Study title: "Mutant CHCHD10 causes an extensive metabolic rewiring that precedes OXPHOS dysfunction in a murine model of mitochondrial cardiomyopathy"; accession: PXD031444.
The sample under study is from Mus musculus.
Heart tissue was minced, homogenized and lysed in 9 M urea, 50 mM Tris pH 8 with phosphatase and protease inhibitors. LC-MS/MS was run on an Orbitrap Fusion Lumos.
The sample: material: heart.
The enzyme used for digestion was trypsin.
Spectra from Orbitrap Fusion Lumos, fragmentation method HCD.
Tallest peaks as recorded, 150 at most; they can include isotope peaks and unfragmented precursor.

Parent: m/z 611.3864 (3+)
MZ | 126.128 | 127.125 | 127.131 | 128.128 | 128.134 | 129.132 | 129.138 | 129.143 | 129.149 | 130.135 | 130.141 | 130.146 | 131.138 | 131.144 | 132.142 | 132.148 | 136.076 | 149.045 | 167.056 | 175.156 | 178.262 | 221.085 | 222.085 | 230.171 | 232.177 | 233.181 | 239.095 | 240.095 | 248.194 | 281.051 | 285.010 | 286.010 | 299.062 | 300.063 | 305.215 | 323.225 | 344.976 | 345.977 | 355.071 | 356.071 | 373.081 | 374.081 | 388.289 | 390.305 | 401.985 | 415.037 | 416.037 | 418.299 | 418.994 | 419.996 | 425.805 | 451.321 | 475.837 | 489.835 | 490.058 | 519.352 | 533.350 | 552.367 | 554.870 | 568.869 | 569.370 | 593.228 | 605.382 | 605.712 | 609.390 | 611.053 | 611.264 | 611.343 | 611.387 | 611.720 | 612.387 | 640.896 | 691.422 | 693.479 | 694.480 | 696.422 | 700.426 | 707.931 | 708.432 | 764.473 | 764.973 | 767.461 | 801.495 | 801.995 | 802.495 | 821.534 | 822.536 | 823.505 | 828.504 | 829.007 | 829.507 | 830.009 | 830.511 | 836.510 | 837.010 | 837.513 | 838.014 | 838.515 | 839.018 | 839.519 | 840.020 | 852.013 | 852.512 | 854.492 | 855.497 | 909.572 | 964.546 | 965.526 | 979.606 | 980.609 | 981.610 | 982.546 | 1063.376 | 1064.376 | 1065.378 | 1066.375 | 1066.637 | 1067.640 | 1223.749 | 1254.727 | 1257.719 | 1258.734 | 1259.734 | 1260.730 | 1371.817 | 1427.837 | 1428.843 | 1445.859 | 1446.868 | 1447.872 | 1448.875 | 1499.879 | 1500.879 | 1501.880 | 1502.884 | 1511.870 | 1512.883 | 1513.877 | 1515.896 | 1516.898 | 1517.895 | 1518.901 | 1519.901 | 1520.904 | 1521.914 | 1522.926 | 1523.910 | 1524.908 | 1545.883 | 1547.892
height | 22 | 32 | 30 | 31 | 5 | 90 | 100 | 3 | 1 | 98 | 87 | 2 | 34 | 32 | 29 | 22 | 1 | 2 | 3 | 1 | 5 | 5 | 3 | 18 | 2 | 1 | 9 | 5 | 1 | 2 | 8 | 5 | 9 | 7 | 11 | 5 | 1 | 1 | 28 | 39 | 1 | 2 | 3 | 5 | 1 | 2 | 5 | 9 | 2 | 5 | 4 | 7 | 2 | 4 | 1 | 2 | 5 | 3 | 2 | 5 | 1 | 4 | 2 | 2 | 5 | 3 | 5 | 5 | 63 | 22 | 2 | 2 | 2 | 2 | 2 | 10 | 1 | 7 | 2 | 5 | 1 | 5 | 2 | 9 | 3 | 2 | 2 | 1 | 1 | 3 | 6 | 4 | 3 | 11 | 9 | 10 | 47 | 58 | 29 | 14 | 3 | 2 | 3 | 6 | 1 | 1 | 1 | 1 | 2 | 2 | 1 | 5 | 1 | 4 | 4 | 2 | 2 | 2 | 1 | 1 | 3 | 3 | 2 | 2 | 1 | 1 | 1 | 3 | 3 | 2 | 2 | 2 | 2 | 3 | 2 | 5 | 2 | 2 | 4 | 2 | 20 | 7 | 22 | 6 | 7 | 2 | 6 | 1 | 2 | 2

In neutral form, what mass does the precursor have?
It is 1831.137 Da, since (m/z − 1.00728) × 3 gives that value.

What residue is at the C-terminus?
Residue: lysine (K).

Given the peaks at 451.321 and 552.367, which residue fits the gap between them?
The spacing of 101.046 matches threonine (T), whose residue mass is 101.048.

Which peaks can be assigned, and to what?
126.128 tag reporter | 127.125 tag reporter | 127.131 tag reporter | 128.128 tag reporter | 128.134 tag reporter | 129.132 tag reporter | 129.138 tag reporter | 129.143 tag reporter | 130.135 tag reporter | 130.141 tag reporter | 130.146 tag reporter | 131.138 tag reporter | 131.144 tag reporter | 132.142 tag reporter | 132.148 tag reporter | 305.215 tag ion | 390.305 a1+ | 418.299 b1+ | 425.805 b2++ | 451.321 y1+ | 489.835 b3++ | 533.350 b4++ | 552.367 y2+ | 568.869 b5++ | 569.370 b5++ isotope | 605.382 p-H2O+++ | 605.712 p-H2O+++ isotope | 609.390 y3+ | 611.387 p+++ | 611.720 p+++ isotope | 640.896 b7++ | 691.422 b8++ | 696.422 y4+ | 707.931 y8++ | 708.432 y8++ isotope | 767.461 y5+ | 854.492 y6+ | 855.497 y6+ isotope | 964.546 y7-H2O+ | 965.526 y7-NH3+ | 982.546 y7+

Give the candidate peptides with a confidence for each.
[+304.2071]-IK[+304.2071]QSASGTK[+304.2071] (high, 99%)